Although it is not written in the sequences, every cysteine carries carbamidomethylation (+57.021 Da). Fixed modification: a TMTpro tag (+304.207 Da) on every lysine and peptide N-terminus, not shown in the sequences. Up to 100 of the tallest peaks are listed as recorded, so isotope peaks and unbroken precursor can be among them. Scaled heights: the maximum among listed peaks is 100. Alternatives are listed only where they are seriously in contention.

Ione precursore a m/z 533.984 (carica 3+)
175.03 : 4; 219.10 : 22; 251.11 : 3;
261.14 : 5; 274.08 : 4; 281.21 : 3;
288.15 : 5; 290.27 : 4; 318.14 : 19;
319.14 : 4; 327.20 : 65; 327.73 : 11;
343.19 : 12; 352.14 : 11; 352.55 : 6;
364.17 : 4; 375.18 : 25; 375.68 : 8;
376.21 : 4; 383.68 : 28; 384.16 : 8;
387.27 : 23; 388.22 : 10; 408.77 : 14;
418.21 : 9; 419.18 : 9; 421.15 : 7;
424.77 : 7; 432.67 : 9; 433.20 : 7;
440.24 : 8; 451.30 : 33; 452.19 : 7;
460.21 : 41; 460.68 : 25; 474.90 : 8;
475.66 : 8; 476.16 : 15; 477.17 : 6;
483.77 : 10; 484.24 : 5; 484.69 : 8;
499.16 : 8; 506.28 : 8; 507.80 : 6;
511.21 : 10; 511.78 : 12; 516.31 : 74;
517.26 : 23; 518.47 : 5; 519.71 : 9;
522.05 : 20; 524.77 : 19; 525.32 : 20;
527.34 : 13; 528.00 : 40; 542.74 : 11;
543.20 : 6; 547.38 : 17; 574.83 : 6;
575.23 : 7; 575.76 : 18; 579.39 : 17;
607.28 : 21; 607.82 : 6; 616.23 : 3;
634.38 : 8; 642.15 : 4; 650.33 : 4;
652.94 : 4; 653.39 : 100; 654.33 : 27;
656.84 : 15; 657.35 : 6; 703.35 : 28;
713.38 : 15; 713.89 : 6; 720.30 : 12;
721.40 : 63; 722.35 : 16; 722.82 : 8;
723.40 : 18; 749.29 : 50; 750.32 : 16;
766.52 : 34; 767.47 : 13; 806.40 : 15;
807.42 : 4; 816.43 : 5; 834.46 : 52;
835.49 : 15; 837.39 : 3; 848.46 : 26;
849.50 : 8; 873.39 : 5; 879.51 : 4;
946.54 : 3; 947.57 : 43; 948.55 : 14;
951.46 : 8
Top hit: LESSLLHEVLR (prob. 99%)
Modifications: only the fixed ones | Chemical formula: C65[13C]7H123N17[15N]2O21 | Calculated mass: 1598.9316 Da | Bonds covered: 9 of 10 | Order taken from the database: L1-E2
Fragment annotation: y1 = 175.03, y2 = 288.15, y5^2+ = 327.20, y6^2+ = 383.68, y3 = 387.27, b5-H2O^2+ = 408.77, b1 or b5^2+ = 418.21, y7^2+ = 440.24, y8^2+ = 483.77, y4 = 516.31, y4 13C = 517.26, y9^2+ = 527.34, precursor-H2O^3+ = 528.00, b7^2+ = 542.74, b2 = 547.38, b8^2+ = 607.28, b3 = 634.38, y5 = 653.39, y5 13C = 654.33, b9^2+ = 656.84, b4-H2O = 703.35, b10^2+ = 713.38, b4 = 721.40, b4 13C = 722.35, y6 = 766.52, y6 13C = 767.47, b5-H2O = 816.43, b5 = 834.46, b5 13C = 835.49, y7 = 879.51, b6 = 947.57, b6 13C = 948.55

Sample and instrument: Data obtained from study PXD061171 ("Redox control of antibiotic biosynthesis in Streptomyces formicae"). The sample under study is from Streptomyces formicae. Recorded for this sample: material: whole-cell biomass; medium: SFM agar; time: 5 days growth. Peptides were produced with trypsin as the protease. Instrument used: Orbitrap Eclipse. Fragmentation used: CID. Fragments were measured at unit resolution, so match them within 0.5 m/z.